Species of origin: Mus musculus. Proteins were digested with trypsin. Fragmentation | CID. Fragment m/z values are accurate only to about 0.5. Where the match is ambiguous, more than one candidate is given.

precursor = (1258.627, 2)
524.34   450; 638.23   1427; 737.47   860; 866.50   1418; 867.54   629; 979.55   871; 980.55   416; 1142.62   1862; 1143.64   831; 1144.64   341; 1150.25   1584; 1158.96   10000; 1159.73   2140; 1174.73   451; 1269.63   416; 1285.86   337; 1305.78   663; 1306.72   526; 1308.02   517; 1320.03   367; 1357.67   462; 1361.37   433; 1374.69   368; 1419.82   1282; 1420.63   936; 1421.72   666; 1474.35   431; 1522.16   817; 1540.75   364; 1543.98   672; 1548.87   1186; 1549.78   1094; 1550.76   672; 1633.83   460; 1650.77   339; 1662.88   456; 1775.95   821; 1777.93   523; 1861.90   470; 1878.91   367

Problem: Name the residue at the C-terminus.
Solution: K, that is, lysine.

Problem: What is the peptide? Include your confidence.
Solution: {"SIPTVNENLENYYLEVNELEK[+6.0201]": 0.99}

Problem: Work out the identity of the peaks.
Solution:
y4: 524.34
y5: 638.23
y6: 737.47
y7: 866.50
y7 13C: 867.54
y8: 979.55
y8 13C: 980.55
y9: 1142.62
y9 13C: 1143.64
y19^2: 1158.96
y10: 1305.78
y10 13C: 1306.72
b12-NH3: 1357.67
b12: 1374.69
y11: 1419.82
y11 13C: 1420.63
y12: 1548.87
y12 13C: 1549.78
b14-NH3: 1633.83
b14: 1650.77
y14: 1775.95
b16-NH3: 1861.90
b16: 1878.91

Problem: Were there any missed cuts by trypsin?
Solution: None were missed.

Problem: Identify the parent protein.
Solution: Lumican (Lum, P51885), residues 268 to 288.